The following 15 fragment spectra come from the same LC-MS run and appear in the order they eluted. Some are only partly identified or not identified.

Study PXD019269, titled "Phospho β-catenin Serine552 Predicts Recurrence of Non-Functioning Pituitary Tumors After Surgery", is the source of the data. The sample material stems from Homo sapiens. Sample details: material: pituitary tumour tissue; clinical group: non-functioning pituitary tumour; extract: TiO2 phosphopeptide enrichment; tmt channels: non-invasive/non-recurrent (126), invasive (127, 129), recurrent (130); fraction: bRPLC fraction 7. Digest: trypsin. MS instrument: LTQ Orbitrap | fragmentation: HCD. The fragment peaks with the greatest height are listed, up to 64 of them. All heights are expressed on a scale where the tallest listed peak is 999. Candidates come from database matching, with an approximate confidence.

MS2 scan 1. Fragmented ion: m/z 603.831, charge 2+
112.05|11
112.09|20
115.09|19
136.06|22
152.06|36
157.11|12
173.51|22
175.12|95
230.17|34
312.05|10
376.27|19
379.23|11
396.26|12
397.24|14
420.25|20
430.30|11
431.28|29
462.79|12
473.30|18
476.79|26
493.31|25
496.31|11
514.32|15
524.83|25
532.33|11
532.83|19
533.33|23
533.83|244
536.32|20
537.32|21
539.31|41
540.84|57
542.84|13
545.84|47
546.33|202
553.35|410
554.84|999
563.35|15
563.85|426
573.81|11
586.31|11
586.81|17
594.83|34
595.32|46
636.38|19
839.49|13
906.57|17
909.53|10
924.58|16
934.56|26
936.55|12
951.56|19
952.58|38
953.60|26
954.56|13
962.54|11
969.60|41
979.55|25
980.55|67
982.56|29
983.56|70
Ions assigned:
- y1, 175.12
- y5, 553.35
- b2, 473.30
- y1-H2O, 157.11
- y5-NH3, 536.32
- y6-H3PO4, 636.38
- b7-H3PO4, 934.56
- p-H3PO4^2, 554.84
- p-H2O^2, 594.83
- p-NH3^2, 595.32
- int(PPAI), 379.23
- imm R-NH3, 112.09
- cleaved tag, 230.17
Rank 1: (+229.16)-SRT(+79.97)PPAIR (probable)
Modified residues: a TMT 6/10/11-plex tag on the N-terminus and phosphorylation on T3
Formula: C46[13C]4H89N15[15N]O16P
Backbone bonds with an ion: 3 of 7
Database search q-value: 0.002
Protein's organism: Homo sapiens

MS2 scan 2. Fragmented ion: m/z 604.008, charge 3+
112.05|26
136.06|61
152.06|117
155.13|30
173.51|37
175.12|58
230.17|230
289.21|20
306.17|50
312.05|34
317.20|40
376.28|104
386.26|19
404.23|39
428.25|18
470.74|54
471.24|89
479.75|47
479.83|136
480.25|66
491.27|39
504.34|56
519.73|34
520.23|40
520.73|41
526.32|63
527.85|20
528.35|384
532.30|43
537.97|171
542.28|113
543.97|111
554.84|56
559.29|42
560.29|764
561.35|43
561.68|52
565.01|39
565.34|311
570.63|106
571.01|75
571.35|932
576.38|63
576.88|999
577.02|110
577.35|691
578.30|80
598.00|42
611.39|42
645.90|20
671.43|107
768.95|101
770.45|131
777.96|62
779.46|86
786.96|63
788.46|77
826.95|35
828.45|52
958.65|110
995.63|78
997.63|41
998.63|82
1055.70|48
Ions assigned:
- y1, 376.28
- y2, 504.34
- y4, 958.65
- y4^2, 479.83
- y5, 1055.70
- y5^2, 528.35
- y6^2, 576.88
- b1, 317.20
- b2, 404.23
- b3, 491.27
- y7-H3PO4^2, 611.39
- b4-H3PO4, 560.29
- a1, 289.21
- p-H3PO4^3, 571.35
- p-H2O^3, 598.00
- cleaved tag, 230.17
Rank 1: (+229.16)-SSSS(+79.97)PPPK(+229.16)QK(+229.16) (confident)
Modified residues: a TMT 6/10/11-plex tag on the N-terminus, phosphorylation on S4, a TMT 6/10/11-plex tag on K8 and a TMT 6/10/11-plex tag on K10
Formula: C68[13C]12H136N16[15N]3O25P
Backbone bonds with an ion: 8 of 9
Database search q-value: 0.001
Protein's organism: Homo sapiens

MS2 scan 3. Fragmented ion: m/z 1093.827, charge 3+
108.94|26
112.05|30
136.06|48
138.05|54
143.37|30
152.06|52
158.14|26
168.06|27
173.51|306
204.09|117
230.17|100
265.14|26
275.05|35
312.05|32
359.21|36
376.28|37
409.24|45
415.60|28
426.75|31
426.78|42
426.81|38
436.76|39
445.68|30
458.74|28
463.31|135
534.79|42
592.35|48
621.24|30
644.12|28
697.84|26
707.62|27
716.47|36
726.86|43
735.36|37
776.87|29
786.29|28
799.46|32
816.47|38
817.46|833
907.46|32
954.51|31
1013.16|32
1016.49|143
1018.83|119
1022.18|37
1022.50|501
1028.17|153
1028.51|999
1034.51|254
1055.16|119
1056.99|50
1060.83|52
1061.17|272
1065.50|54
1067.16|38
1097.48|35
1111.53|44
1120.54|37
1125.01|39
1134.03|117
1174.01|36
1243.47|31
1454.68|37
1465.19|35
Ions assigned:
- y1, 376.28
- y2, 463.31
- y3, 592.35
- y5, 817.46
- y5^2, 409.24
- y6, 954.51
- y7^2, 534.79
- b1, 359.21
- b2, 716.47
- y5-H2O, 799.46
- y10-H3PO4^2, 697.84
- b4-H3PO4^2, 436.76
- p-H3PO4^3, 1061.17
- cleaved tag, 230.17
Rank 1: (+229.16)-EK(+229.16)SS(+79.97)QESGEETGS(+79.97)QENHPQESK(+229.16) (unlikely); (+229.16)-EK(+229.16)S(+79.97)SQESGEETGS(+79.97)QENHPQESK(+229.16) (unlikely); (+229.16)-EK(+229.16)SS(+79.97)QESGEET(+79.97)GSQENHPQESK(+229.16) (unlikely); (+229.16)-EK(+229.16)S(+79.97)SQESGEET(+79.97)GSQENHPQESK(+229.16) (unlikely)
The fragments leave the site open.

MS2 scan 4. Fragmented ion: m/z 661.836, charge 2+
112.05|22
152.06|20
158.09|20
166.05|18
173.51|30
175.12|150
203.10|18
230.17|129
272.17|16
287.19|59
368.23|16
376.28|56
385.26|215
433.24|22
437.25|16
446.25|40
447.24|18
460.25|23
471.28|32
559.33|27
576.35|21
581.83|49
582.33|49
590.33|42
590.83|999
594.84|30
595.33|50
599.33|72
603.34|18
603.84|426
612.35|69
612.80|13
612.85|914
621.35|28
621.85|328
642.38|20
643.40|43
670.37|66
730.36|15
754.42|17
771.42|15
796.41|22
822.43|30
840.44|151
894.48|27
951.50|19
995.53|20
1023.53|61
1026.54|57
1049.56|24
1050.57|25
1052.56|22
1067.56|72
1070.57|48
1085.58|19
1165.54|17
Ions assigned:
- y1, 175.12
- y3, 385.26
- b1, 287.19
- b3, 471.28
- b4, 599.33
- b5, 670.37
- b6, 771.42
- y1-NH3, 158.09
- y3-NH3, 368.23
- y7-H3PO4, 754.42
- b7-H3PO4, 840.44
- b9-H3PO4, 1050.57
- a5, 642.38
- p-H3PO4^2, 612.85
- cleaved tag, 230.17
Rank 1: (+229.16)-GPSQATS(+79.97)PIR (confident)
Modified residues: a TMT 6/10/11-plex tag on the N-terminus and phosphorylation on S7
Formula: C50[13C]4H93N15[15N]O20P
Backbone bonds with an ion: 7 of 9
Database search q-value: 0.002
Protein's organism: Homo sapiens

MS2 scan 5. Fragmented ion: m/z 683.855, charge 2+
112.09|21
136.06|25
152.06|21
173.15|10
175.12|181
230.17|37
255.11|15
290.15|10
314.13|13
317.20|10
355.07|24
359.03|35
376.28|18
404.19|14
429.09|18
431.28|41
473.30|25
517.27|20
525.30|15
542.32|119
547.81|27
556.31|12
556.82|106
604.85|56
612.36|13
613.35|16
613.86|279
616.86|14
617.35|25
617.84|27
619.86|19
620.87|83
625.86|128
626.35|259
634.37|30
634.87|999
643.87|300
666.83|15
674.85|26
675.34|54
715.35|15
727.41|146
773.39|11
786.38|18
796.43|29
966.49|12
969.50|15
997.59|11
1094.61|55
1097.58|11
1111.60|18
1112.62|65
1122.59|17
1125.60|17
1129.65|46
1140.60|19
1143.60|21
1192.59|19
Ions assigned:
- y1, 175.12
- y2, 290.15
- y3, 404.19
- y4, 517.27
- y6, 727.41
- b1, 317.20
- b2, 473.30
- b8, 1192.59
- y7-H3PO4, 796.43
- b3-H3PO4, 542.32
- b8-H3PO4, 1094.61
- b8-H3PO4^2, 547.81
- p-H3PO4^2, 634.87
- p-H2O^2, 674.85
- p-NH3^2, 675.34
- imm R-NH3, 112.09
- cleaved tag, 230.17
Rank 1: (+229.16)-SRS(+79.97)PLLNDR (confident)
Modified residues: a TMT 6/10/11-plex tag on the N-terminus and phosphorylation on S3
Formula: C51[13C]4H97N17[15N]O20P
Backbone bonds with an ion: 7 of 8
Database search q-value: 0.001
Protein's organism: Homo sapiens

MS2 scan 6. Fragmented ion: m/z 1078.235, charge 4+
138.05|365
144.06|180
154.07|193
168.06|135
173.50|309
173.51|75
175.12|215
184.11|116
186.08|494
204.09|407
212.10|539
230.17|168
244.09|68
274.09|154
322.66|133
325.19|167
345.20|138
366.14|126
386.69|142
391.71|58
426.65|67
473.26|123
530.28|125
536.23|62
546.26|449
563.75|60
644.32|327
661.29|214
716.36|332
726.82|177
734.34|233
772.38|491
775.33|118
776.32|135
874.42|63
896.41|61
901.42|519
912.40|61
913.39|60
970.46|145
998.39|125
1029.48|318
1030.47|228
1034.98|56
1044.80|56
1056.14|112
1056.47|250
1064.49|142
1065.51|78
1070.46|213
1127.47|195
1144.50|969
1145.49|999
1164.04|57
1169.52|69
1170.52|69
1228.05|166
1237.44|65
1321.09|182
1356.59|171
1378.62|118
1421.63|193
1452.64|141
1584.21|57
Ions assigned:
- y1, 175.12
- y4, 546.26
- y5, 661.29
- y6, 775.33
- y7, 912.40
- y9, 1070.46
- y10, 1169.52
- y13, 1452.64
- y13^2, 726.82
- y19^2, 1228.05
- y21^2, 1321.09
- y23^2, 1421.63
- y26^3, 1056.14
- b1, 345.20
- b2, 473.26
- b3, 530.28
- b4, 644.32
- b5, 772.38
- b6, 901.42
- b7, 1029.48
- b8, 1144.50
- b8-NH3, 1127.47
- int(PN-CO), 184.11
- int(PN), 212.10
- int(QD), 244.09
- int(PNI), 325.19
- cleaved tag, 230.17
- y26^3 13C, 1056.47
- y10 13C, 1170.52
Rank 1: (+229.16)-DQGNQEQDPNISNGEEEEEK(+229.16)EPGEVGTHNDNQER (confident)
Modified residues: a TMT 6/10/11-plex tag on the N-terminus and a TMT 6/10/11-plex tag on K20
Formula: C167[13C]8H271N51[15N]2O74
Backbone bonds with an ion: 19 of 33
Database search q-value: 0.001
Protein's organism: Homo sapiens

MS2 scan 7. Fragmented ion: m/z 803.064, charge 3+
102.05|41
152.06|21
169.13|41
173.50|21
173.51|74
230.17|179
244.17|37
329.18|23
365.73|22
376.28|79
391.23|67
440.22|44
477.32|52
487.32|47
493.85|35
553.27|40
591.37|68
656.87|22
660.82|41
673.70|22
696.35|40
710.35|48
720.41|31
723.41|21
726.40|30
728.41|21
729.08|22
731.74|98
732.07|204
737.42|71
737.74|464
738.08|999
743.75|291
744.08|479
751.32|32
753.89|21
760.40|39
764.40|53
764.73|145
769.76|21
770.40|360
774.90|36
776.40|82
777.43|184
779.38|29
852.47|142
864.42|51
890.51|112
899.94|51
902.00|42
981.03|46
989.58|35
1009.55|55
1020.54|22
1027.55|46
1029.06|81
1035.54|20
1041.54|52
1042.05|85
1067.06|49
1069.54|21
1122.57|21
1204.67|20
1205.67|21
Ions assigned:
- y1, 376.28
- y2, 477.32
- y3, 591.37
- y4, 720.41
- y5, 777.43
- y6, 890.51
- y7, 989.58
- y9, 1204.67
- b2, 487.32
- b2^2, 244.17
- y5-NH3, 760.40
- b5-H3PO4^2, 440.22
- b7-H3PO4^2, 553.27
- b9-H3PO4^2, 660.82
- b10-H3PO4^2, 710.35
- p-H3PO4^3, 770.40
- imm E, 102.05
- cleaved tag, 230.17
- y9 13C, 1205.67
Rank 1: (+229.16)-TRS(+79.97)RS(+79.97)PESQVIGENTK(+229.16) (probable); (+229.16)-T(+79.97)RSRS(+79.97)PESQVIGENTK(+229.16) (unlikely)
The fragments leave the site open.
Modified residues: a TMT 6/10/11-plex tag on the N-terminus, phosphorylation on S3, phosphorylation on S5 and a TMT 6/10/11-plex tag on K16
Formula: C88[13C]8H167N27[15N]2O38P2
Backbone bonds with an ion: 9 of 15
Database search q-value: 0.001
Protein's organism: Homo sapiens

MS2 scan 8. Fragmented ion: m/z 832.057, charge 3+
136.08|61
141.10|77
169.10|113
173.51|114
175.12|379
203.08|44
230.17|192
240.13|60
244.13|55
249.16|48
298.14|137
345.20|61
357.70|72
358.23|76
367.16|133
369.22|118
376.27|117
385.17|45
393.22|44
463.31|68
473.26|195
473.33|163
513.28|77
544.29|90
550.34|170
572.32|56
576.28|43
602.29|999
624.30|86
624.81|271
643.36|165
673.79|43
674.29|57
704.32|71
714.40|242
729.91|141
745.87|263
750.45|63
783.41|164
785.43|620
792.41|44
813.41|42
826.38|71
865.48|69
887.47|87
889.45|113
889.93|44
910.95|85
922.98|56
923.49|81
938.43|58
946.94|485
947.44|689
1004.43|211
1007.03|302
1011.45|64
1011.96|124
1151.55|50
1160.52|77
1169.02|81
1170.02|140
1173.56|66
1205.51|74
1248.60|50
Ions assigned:
- y1, 175.12
- y5, 602.29
- y14^2, 745.87
- y19^2, 1011.45
- b1, 358.23
- b2, 473.26
- b3, 544.29
- b4, 704.32
- b7, 1004.43
- b10, 1205.51
- b16^2, 946.94
- b20^2, 1160.52
- y10-NH3, 1173.56
- b16-NH3^2, 938.43
- p-NH3^3, 826.38
- cleaved tag, 230.17
- b16^2 13C, 947.44
- y19^2 13C, 1011.96
Rank 1: (+229.16)-QDAC(+57.02)QGDSGGVFAVRDPNTDR (probable)
Modified residues: a TMT 6/10/11-plex tag on the N-terminus and carbamidomethylation on C4
Formula: C98[13C]4H161N32[15N]O38S
Backbone bonds with an ion: 8 of 20
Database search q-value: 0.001
Protein's organism: Homo sapiens

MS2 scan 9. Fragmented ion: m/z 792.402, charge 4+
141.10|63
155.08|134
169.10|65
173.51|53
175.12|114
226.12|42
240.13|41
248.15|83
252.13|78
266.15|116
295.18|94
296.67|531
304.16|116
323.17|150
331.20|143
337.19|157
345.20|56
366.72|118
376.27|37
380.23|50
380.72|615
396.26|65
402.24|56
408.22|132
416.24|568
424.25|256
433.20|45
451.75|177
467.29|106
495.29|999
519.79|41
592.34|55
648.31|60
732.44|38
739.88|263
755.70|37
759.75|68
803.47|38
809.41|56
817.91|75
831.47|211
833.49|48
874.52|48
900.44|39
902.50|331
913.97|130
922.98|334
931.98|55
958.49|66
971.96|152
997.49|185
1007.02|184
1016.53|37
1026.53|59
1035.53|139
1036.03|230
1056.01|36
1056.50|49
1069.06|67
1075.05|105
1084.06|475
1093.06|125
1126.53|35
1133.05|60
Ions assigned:
- y1, 175.12
- y2, 304.16
- y3, 433.20
- y7, 900.44
- y8, 997.49
- y9, 1126.53
- y12^2, 739.88
- y16^2, 971.96
- y16^3, 648.31
- y18^2, 1056.01
- y20^2, 1133.05
- y20^3, 755.70
- b2, 424.25
- b3, 495.29
- b3^2, 248.15
- b4, 592.34
- b4^2, 296.67
- b5^2, 345.20
- b6^2, 380.72
- b7, 831.47
- b7^2, 416.24
- b8, 902.50
- b8^2, 451.75
- y14-H3PO4^2, 817.91
- y16-H3PO4^2, 922.98
- y17-H3PO4^2, 958.49
- y18-H3PO4^2, 1007.02
- y19-H3PO4^2, 1035.53
- y20-H3PO4^2, 1084.06
- b10-H2O^2, 519.79
- a2, 396.26
- a3, 467.29
- a7, 803.47
- int(AP-CO), 141.10
- int(PG), 155.08
- int(AP), 169.10
- int(PQ), 226.12
- int(PAA), 240.13
- int(PGP), 252.13
- int(APP), 266.15
- int(PPQ), 323.17
- int(APPA), 337.19
- int(PPAAA), 408.22
- y19-H3PO4^2 13C, 1036.03
Rank 1: (+229.16)-GHAPPAAAPGPAPLSS(+79.97)PVREPPQLEEER (probable); (+229.16)-GHAPPAAAPGPAPLS(+79.97)SPVREPPQLEEER (unlikely)
The fragments leave the site open.
Modified residues: a TMT 6/10/11-plex tag on the N-terminus and phosphorylation on S16
Formula: C133[13C]4H218N38[15N]O45P
Backbone bonds with an ion: 16 of 27
Protein's organism: Homo sapiens

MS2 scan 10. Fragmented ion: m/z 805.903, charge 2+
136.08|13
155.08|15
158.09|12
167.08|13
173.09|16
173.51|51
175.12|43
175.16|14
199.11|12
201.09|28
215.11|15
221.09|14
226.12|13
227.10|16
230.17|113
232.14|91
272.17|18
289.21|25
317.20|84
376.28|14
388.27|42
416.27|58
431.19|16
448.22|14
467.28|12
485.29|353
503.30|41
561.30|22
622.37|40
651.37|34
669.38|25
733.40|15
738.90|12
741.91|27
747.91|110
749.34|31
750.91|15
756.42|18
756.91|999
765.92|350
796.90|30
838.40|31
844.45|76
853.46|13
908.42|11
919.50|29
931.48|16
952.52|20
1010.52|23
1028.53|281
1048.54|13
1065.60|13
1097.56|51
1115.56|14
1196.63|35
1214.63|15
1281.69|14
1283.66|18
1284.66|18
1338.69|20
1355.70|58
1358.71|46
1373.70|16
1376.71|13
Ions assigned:
- y1, 175.12
- y2, 232.14
- y4, 448.22
- y5, 561.30
- y8, 844.45
- y9, 931.48
- y10, 1028.53
- b1, 317.20
- b2, 416.27
- y1-NH3, 158.09
- y2-NH3, 215.11
- y4-NH3, 431.19
- y11-H3PO4, 1097.56
- y12-H3PO4, 1196.63
- b3-H3PO4, 485.29
- b5-H3PO4, 669.38
- b5-H2O, 749.34
- b7-H3PO4, 853.46
- b8-H3PO4, 952.52
- b9-H3PO4, 1065.60
- b11-H3PO4, 1281.69
- a1, 289.21
- a2, 388.27
- p-H3PO4^2, 756.91
- p-H2O^2, 796.90
- cleaved tag, 230.17
Rank 1: (+229.16)-SVS(+79.97)PSPSVLSEGR (confident)
Modified residues: a TMT 6/10/11-plex tag on the N-terminus and phosphorylation on S3
Formula: C62[13C]4H113N17[15N]O26P
Backbone bonds with an ion: 9 of 12
Protein's organism: Homo sapiens

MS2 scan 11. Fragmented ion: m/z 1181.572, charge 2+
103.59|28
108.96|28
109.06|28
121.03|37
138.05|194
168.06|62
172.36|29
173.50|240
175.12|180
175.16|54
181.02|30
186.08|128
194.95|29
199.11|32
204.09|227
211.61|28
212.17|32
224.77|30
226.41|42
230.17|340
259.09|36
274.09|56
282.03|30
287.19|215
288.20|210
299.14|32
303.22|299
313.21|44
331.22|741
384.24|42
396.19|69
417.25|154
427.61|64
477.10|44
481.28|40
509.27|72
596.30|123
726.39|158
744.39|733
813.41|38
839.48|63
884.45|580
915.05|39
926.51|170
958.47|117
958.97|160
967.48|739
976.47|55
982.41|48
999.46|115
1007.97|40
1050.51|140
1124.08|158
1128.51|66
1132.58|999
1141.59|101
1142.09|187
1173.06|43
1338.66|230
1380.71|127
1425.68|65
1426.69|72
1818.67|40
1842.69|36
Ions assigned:
- y1, 175.12
- y2, 288.20
- y3, 417.25
- y6, 744.39
- y8, 982.41
- b1, 331.22
- b5, 726.39
- b6, 839.48
- b7, 926.51
- b11, 1380.71
- y7-H3PO4, 813.41
- y8-H3PO4, 884.45
- y9-H3PO4, 999.46
- y10-H3PO4, 1128.51
- y12-H3PO4, 1338.66
- y13-H3PO4, 1425.68
- y18-H3PO4^2, 967.48
- a1, 303.22
- p-H3PO4^2, 1132.58
- p-NH3^2, 1173.06
- int(PT), 199.11
- int(EE), 259.09
- int(PSN), 299.14
- int(PPSN), 396.19
- int(PPSNL), 509.27
- int(PPSNLS), 596.30
- cleaved tag, 230.17
- y13-H3PO4 13C, 1426.69
Rank 1: (+229.16)-TPPSNLSPIEDAS(+79.97)PTEELR (confident)
Modified residues: a TMT 6/10/11-plex tag on the N-terminus and phosphorylation on S13
Formula: C95[13C]4H162N24[15N]O39P
Backbone bonds with an ion: 9 of 18
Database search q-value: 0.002

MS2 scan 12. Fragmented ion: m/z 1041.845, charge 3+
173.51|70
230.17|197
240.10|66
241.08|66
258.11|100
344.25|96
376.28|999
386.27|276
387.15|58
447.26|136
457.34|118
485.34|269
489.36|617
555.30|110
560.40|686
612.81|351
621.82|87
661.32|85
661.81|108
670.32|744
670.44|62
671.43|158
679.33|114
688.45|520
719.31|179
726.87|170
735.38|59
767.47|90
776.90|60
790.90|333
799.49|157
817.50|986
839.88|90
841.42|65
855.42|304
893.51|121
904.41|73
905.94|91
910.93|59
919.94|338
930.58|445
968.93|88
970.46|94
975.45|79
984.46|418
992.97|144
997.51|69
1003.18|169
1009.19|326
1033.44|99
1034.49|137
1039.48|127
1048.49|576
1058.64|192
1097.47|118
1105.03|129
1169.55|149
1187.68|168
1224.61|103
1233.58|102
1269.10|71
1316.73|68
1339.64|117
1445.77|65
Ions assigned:
- y1, 376.28
- y2, 489.36
- y3, 560.40
- y4, 688.45
- y5, 817.50
- y6, 930.58
- y7, 1058.64
- y8, 1187.68
- y9, 1316.73
- y10, 1445.77
- b1, 386.27
- b2, 485.34
- b5, 767.47
- b10^2, 661.81
- b11^2, 719.31
- b13^2, 839.88
- b14^2, 904.41
- b15^2, 968.93
- b16^2, 1033.44
- b17^2, 1097.47
- y4-H2O, 670.44
- y4-NH3, 671.43
- y5-H2O, 799.49
- b7-H3PO4, 893.51
- b7-H3PO4^2, 447.26
- b9-H3PO4^2, 555.30
- b10-H3PO4, 1224.61
- b10-H3PO4^2, 612.81
- b11-H3PO4, 1339.64
- b11-H3PO4^2, 670.32
- b12-H3PO4^2, 726.87
- b13-H3PO4^2, 790.90
- b14-H3PO4^2, 855.42
- b15-H3PO4^2, 919.94
- b16-H3PO4^2, 984.46
- b17-H3PO4^2, 1048.49
- b18-H3PO4^2, 1105.03
- b19-H3PO4^2, 1169.55
- b20-H3PO4^2, 1233.58
- b21-H3PO4^2, 1269.10
- a2, 457.34
- p-H3PO4^3, 1009.19
- int(QE-H2O), 240.10
- int(QE), 258.11
- int(QEE), 387.15
- cleaved tag, 230.17
Rank 1: (+229.16)-RVPGQGS(+79.97)SEDDLQEEEQIEQAIK(+229.16) (confident)
Modified residues: a TMT 6/10/11-plex tag on the N-terminus, phosphorylation on S7 and a TMT 6/10/11-plex tag on K23
Formula: C122[13C]8H214N33[15N]2O51P
Backbone bonds with an ion: 15 of 22
Protein's organism: Homo sapiens

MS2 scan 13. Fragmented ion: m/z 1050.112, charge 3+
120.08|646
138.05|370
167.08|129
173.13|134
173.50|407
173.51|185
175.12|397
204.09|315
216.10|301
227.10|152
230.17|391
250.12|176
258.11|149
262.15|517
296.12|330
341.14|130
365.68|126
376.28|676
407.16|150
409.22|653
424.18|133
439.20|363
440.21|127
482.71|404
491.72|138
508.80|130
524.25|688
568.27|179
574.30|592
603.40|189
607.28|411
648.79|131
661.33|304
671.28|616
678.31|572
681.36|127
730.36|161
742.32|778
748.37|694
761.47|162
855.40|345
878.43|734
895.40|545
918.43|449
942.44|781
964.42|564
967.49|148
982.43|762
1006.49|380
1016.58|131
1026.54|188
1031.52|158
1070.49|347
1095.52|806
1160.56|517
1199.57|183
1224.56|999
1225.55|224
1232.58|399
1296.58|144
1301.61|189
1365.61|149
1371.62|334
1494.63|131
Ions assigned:
- y1, 175.12
- y2, 262.15
- y3, 409.22
- y4, 524.25
- y5, 671.28
- y6, 742.32
- y7, 855.40
- y8, 942.44
- y9, 1070.49
- y11, 1296.58
- y11^2, 648.79
- b3, 574.30
- b4, 661.33
- b5, 748.37
- b6, 895.40
- b7, 982.43
- b8, 1095.52
- b9, 1224.56
- b10, 1371.62
- y5-CH4SO, 607.28
- y8-CH4SO, 878.43
- y9-CH4SO, 1006.49
- y11-CH4SO, 1232.58
- y12-H3PO4, 1365.61
- b5-H2O, 730.36
- b7-CH4SO, 918.43
- b7-H2O, 964.42
- b8-CH4SO, 1031.52
- b9-CH4SO, 1160.56
- int(QS), 216.10
- int(PE), 227.10
- int(EQ), 258.11
- imm F, 120.08
- cleaved tag, 230.17
Rank 1: (+229.16)-SEQSSM(+15.99)SIEFGQES(+79.97)PEQSLAM(+15.99)DFSR (confident)
Modified residues: a TMT 6/10/11-plex tag on the N-terminus, oxidation on M6, phosphorylation on S14 and oxidation on M21
Formula: C124[13C]4H200N32[15N]O53PS2
Backbone bonds with an ion: 18 of 24
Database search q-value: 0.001
Protein's organism: Homo sapiens

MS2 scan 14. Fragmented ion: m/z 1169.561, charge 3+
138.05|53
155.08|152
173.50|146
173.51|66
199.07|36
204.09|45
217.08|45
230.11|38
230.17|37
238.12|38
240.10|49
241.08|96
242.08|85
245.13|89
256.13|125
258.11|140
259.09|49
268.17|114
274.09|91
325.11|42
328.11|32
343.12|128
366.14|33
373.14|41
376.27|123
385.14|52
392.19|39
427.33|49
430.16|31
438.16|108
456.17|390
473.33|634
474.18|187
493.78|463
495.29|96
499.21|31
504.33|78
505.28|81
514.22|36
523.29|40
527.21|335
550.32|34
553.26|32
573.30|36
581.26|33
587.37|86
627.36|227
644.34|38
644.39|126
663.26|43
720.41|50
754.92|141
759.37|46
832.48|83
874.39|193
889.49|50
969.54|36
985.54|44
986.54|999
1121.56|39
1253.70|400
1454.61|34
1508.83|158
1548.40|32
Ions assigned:
- y1, 376.27
- y2, 473.33
- y3, 587.37
- y4, 644.39
- y6, 832.48
- y7, 889.49
- y8, 986.54
- y8^2, 493.78
- y9^2, 550.32
- y11, 1253.70
- y11^2, 627.36
- y14, 1508.83
- y14^2, 754.92
- b3, 258.11
- b4, 373.14
- b5, 474.18
- b3-H2O, 240.10
- b5-H2O, 456.17
- b6-H2O, 527.21
- a3, 230.11
- int(GP), 155.08
- int(DT-H2O), 199.07
- int(DT), 217.08
- int(PGT-H2O), 238.12
- int(PF), 245.13
- int(PGT), 256.13
- int(PGL), 268.17
- int(DDP), 328.11
- int(PDDG), 385.14
- int(QADD), 430.16
- int(PGSTGN), 514.22
- int(PGTPGL), 523.29
- int(PFLSQ), 573.30
- int(PDDGPV), 581.26
- int(PFLSQA), 644.34
- cleaved tag, 230.17
Rank 1: (+42.01)-AGSDTAPFLSQADDPDDGPVPGTPGLPGSTGNPK(+229.16) (probable)
Modified residues: acetylation on the N-terminus and a TMT 6/10/11-plex tag on K34
Formula: C148[13C]4H233N38[15N]O56
Backbone bonds with an ion: 13 of 33
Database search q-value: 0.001
Protein's organism: Homo sapiens

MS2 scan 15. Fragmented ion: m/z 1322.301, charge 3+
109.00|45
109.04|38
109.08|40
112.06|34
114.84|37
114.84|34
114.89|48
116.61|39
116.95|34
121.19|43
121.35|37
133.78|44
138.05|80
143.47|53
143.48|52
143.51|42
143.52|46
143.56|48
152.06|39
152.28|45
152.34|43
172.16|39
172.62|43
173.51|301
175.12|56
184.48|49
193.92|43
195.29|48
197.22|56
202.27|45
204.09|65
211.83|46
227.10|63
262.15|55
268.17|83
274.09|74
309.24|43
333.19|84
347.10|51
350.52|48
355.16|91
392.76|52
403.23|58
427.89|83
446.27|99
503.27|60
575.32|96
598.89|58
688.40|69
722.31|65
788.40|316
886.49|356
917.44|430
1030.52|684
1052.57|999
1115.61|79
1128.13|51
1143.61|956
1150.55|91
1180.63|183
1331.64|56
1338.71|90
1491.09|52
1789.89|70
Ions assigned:
- y1, 175.12
- y2, 262.15
- y3, 333.19
- y4, 446.27
- y5, 575.32
- y6, 688.40
- y8, 886.49
- y10, 1150.55
- b3, 503.27
- b6, 788.40
- b7, 917.44
- b8, 1030.52
- b9, 1143.61
- b15, 1789.89
- y10-H3PO4, 1052.57
- y12-H3PO4, 1180.63
- y13-H2O, 1331.64
- a9, 1115.61
- int(EP), 227.10
- int(PLG), 268.17
- int(PEQ), 355.16
Rank 1: (+229.16)-EGSLGDELLPLGYSEPEQQEGASAGAPS(+79.97)PTLELASR (probable)
Modified residues: a TMT 6/10/11-plex tag on the N-terminus and phosphorylation on S28
Formula: C164[13C]4H268N42[15N]O65P
Backbone bonds with an ion: 14 of 35
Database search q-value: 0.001
Protein's organism: Homo sapiens